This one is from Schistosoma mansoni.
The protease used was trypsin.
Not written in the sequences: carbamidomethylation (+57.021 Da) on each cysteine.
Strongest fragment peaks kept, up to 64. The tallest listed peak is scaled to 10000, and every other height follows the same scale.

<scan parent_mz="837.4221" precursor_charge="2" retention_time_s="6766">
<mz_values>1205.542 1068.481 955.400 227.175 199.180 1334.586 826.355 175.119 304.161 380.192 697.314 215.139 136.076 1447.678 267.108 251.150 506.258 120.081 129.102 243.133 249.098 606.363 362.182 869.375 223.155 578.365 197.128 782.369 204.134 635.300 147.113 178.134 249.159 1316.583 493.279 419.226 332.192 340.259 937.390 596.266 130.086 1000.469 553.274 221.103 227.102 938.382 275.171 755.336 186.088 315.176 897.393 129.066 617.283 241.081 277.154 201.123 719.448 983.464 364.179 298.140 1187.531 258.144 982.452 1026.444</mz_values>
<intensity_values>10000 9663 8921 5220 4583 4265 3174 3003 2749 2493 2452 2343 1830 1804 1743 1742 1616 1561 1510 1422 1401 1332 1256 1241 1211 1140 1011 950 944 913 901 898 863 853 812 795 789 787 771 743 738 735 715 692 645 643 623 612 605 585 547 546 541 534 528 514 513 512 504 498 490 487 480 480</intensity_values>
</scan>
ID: LLLEHLEETYEER (0.99)
Modifications: none
Explained intensity: 71%
Backbone bonds with an ion: 10 of 12
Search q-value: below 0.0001
Order taken from the database: Y10-E11
Identified fragments:
y9 1205.542
y8 1068.481
y7 955.400
b2 227.175
a2 199.180
y10 1334.586
y6 826.355
y1 175.119
y2 304.161
internal LEH 380.192
y5 697.314
immonium Y 136.076
y11 1447.678
internal EH 267.108
internal HL 251.150
internal EH-H2O 249.098
b5 606.363
internal LEH-H2O 362.182
internal HL-CO 223.155
a5 578.365
y10-H2O 1316.583
internal LLEH 493.279
b3 340.259
y7-H2O 937.390
y4 596.266
b6 719.448
y9-H2O 1187.531
Likely interfering peptide: EIETYHNLLEGGQEDFESSGAGK/3 at m/z 837.38, with y1 147.113, y2 204.134, b2 243.133, y3 275.171, y4 332.192, y5 419.226, y6 506.258, y7 635.300, y8 782.369, y9 897.393, b8 1000.469